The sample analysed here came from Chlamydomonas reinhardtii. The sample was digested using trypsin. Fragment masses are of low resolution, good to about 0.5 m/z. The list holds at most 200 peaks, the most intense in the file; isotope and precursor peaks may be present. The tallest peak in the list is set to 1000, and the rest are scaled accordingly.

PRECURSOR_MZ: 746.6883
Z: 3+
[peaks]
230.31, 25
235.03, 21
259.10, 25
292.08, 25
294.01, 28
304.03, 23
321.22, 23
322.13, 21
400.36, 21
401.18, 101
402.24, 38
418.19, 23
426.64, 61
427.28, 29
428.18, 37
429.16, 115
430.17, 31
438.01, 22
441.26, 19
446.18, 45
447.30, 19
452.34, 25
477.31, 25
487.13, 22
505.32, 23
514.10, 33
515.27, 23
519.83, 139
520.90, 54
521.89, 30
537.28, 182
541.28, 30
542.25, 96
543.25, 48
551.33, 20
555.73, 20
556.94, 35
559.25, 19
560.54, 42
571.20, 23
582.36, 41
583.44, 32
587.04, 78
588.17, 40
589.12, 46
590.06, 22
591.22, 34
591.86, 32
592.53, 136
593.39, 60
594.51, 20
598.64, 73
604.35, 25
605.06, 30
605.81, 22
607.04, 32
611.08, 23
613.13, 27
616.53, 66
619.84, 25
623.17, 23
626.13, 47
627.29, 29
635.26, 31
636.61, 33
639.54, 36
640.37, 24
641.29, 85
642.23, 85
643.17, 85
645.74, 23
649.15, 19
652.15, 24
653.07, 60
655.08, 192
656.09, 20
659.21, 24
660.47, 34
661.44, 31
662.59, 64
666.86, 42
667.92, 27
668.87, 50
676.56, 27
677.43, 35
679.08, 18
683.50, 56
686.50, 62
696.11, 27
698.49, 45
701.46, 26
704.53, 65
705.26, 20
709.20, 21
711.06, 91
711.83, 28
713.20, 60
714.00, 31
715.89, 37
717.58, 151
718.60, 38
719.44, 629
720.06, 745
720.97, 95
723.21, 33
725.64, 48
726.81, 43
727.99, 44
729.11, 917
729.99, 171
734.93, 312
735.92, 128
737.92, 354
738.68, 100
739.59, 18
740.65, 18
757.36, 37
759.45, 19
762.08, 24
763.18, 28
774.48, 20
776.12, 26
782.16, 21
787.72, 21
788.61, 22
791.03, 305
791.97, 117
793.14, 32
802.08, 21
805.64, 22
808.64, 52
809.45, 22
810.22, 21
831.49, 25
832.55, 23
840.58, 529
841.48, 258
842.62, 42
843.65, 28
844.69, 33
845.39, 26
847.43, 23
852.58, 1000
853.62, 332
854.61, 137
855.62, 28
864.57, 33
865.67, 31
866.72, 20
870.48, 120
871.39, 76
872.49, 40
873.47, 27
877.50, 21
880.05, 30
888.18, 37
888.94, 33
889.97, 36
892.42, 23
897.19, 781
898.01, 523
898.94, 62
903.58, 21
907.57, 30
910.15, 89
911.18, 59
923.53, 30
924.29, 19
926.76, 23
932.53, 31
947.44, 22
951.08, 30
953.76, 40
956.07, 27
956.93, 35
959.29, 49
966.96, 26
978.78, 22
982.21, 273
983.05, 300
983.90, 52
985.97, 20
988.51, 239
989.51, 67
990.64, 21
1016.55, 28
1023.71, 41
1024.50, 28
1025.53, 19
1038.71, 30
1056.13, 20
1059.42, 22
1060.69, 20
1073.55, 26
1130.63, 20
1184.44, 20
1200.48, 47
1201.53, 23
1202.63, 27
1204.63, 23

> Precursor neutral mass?
2237.043 Da, the result of (m/z minus 1.00728) times 3.

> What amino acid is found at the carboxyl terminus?
Arginine [R].

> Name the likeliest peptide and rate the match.
QFGIIVM(ox)TTSAGIM(ox)DHEEAR (99%)

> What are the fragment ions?
b4-NH3+ 429.16, b4-NH3+ isotope 430.17, y9++ 537.28, b5-NH3+ 542.25, y5+ 641.29, y18+++ 655.08, y13++ 717.58, y14++ 791.03, y15++ 840.58, y16++ 897.19, y18++ 982.21, y9+ 1073.55

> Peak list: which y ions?
y5, y9, y13, y14, y15, y16 and y18.

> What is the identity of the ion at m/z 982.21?
Identity of m/z 982.21: y18++ - the last 18 residues (GIIVMTTSAGIMDHEEAR), charge 2+.